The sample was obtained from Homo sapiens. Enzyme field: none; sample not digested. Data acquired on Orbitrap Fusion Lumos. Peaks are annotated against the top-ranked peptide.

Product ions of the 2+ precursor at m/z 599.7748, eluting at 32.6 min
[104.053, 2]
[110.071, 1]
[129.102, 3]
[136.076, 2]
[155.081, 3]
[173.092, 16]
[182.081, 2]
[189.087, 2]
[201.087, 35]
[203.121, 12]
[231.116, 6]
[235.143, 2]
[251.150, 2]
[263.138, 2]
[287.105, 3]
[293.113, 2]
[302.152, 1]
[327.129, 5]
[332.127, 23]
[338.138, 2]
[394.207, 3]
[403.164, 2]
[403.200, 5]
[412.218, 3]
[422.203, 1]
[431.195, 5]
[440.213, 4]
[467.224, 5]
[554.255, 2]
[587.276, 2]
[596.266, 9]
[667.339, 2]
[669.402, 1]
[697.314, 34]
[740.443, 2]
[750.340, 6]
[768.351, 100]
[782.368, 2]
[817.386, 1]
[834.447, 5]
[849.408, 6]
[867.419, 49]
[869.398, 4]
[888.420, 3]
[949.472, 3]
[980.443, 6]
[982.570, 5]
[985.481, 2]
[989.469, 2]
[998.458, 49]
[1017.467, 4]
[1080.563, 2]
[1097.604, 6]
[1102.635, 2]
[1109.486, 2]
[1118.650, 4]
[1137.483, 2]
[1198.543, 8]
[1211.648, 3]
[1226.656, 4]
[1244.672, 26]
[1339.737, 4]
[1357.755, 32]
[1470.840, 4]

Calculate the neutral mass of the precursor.
1197.535 Da, i.e. (m/z − 1.00728) × 2.

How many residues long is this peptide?
A total of 10 residues.

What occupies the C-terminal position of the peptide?
Y, that is, tyrosine.

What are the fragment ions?
y1 +Y	182.08
y3 +RE	467.22
y4 +E	596.27
y5 +T	697.31
y6 +A	768.35
y7 +V	867.42
y8 +M	998.46
b2 +AE	201.09
b3 +M	332.13
b4 +V	431.20
b8	888.42
b9 +E	1017.47
y2-H2O	293.11
y6-H2O	750.34
y7-H2O	849.41
y8-H2O	980.44
y9-H2O	1109.49
a2	173.09
a4	403.20
a9	989.47
prec	1198.54
internal-MV-CO	203.12
internal-MV	231.12
internal-MVA	302.15
imm. M	104.05
imm. Y	136.08

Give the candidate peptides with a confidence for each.
AEMVATEREY 99%

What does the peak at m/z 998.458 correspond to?
Ion: y8. m/z: 998.458. Corresponds to the last 8 residues (MVATEREY), charge 1+.

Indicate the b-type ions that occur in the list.
b2, b3, b4, b8 and b9.

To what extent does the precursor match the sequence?
The theoretical m/z is 599.7741, which gives an error of +1.2 ppm.

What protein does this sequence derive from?
Puratrophin-1 (PLEKHG4, Q58EX7), residues 738 to 747.